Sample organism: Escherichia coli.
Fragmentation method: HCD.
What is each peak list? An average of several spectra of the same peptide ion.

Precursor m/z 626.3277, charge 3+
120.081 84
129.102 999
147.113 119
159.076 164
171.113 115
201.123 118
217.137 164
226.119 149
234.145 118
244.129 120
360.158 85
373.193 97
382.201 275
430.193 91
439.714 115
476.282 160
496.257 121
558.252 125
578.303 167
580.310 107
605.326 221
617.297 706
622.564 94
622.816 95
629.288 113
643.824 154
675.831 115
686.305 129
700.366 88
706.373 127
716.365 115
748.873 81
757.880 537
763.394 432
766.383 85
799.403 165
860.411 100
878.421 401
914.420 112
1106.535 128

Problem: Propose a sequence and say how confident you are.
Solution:
1. GIDKIMIDLDGTENKSK	very high

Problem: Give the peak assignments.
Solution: 129.102 [y1-H2O], 763.394 [y7], 878.421 [y8], 382.201 [y7 2+], 605.326 [y5], 476.282 [y4], 1106.535 [y10], 706.373 [y6], 496.257 [y9 2+], 147.113 [y1], 234.145 [y2], 439.714 [y8 2+], 675.831 [y12 2+], 171.113 [b2], 860.411 [y8-H2O], 373.193 [y7-H2O 2+], 360.158 [int. MID]